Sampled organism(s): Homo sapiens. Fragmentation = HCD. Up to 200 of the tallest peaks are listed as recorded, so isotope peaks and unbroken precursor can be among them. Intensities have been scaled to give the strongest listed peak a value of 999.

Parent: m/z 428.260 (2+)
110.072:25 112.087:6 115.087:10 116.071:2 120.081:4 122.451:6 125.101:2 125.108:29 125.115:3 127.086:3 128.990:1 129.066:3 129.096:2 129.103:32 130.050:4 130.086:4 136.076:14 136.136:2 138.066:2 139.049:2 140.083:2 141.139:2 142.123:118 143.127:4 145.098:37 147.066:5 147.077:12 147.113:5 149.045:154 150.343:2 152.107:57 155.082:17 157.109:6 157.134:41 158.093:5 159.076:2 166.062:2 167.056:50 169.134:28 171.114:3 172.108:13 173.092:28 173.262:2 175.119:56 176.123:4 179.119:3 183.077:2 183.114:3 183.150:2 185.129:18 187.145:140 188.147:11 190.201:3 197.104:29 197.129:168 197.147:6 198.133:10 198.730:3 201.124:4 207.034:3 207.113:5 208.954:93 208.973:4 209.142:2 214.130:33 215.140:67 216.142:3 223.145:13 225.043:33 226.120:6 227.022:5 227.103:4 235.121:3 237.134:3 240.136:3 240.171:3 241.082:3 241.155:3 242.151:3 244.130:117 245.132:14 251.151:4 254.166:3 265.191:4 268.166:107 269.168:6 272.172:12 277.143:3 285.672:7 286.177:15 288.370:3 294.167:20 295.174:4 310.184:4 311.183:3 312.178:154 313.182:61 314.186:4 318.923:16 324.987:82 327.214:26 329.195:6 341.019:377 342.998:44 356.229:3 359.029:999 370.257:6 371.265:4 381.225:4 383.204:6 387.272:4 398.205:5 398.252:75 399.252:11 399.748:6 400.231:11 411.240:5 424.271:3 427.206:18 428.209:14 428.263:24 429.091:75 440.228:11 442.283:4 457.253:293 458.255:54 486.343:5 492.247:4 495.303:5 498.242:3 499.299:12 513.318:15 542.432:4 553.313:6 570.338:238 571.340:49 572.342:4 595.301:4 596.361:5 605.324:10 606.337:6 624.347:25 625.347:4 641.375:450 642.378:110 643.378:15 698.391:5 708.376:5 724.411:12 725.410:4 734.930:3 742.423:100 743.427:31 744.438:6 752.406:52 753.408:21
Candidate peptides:
* LTALGRPQ: fairly high, 90%
Explained intensity: 41%
Backbone bonds with an ion: 7 of 7
From protein: Proline dehydrogenase 1, mitochondrial (PRODH, O43272)
Protein positions: 235-242
Order taken from the database: none
Ions assigned:
| m/z | ion |
|---|---|
| 641.375 | y6 |
| 457.253 | y4 |
| 570.338 | y5 |
| 197.129 | b2-H2O |
| 187.145 | a2 |
| 244.130 | y2 |
| 642.378 | y6 M+1 |
| 268.166 | b3-H2O |
| 742.423 | y7 |
| 398.252 | int(ALGR) |
| 215.140 | b2 |
| 458.255 | y4 M+1 |
| 571.340 | y5 M+1 |
| 743.427 | y7 M+1 |
| 327.214 | int(LGR) |
| 624.347 | y6-NH3 |
| 643.378 | y6 M+2 |
| 286.177 | b3 |
| 245.132 | y2 M+1 |
| 724.411 | y7-H2O |
| 147.077 | y1 |
| 399.252 | int(ALGR) M+1 |
| 400.231 | y3 |
| 188.147 | a2 M+1 |
| 440.228 | y4-NH3 |
| 198.133 | b2-H2O M+1 |
| 285.672 | y5(2+) |
| 112.087 | imm(R-NH3) |
| 553.313 | y5-NH3 |
| 269.168 | b3-H2O M+1 |
| 383.204 | y3-NH3 |
| 226.120 | y2-H2O |
| 227.103 | y2-NH3 |
| 130.050 | y1-NH3 |
| 625.347 | y6-NH3 M+1 |
| 725.410 | y7-H2O M+1 |
| 572.342 | y5 M+2 |
| 242.151 | int(ALG) |
| 311.183 | int(GRP) |
| 424.271 | int(LGRP) |
| 129.066 | y1-H2O |
| 216.142 | b2 M+1 |